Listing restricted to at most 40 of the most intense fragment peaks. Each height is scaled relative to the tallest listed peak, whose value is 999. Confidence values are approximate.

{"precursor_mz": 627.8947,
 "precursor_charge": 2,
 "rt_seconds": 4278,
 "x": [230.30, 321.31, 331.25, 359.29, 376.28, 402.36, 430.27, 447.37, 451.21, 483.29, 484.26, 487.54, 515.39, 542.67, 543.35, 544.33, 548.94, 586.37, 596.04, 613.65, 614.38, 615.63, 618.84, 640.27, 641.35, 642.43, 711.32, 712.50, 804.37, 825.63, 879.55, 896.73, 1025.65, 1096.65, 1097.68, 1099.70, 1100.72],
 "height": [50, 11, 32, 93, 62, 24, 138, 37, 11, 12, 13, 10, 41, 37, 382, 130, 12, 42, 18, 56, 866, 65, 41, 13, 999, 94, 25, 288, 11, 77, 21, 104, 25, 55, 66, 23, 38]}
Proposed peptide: [+229.1629]-EALAPPAK[+229.1629] (confidence 0.99)
PTMs: a TMT 6/10/11-plex tag on the N-terminus and a TMT 6/10/11-plex tag on K8
Precursor mass error: -0.1 ppm
Intensity explained: 86%
Backbone bonds with an ion: 7 of 7
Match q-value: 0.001
Protein's organism: Paratrimastix pyriformis
Residues whose order the peaks leave open: none
Peak annotations:
a1: 331.25
b1 or y1-NH3: 359.29
y1: 376.28
a2: 402.36
b2: 430.27
y2: 447.37
a3: 515.39
b3: 543.35
y3: 544.33
a4: 586.37
b4: 614.38
prec-H2O²⁺: 618.84
y4: 641.35
y4 M+1: 642.43
b5: 711.32
y5: 712.50
y6: 825.63
y7: 896.73

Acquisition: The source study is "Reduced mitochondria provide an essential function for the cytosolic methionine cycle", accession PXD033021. Taxon: Paratrimastix pyriformis. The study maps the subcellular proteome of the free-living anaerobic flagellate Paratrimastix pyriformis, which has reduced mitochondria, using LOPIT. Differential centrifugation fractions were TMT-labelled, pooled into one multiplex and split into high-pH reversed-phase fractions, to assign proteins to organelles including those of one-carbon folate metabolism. Sample conditions: material: cells; tmt channels: differential centrifugation subcellular fractions (LOPIT). Protease: trypsin. The instrument in this experiment was Orbitrap Fusion; ions were fragmented by CID. Expect fragment mass errors of up to 0.5 m/z.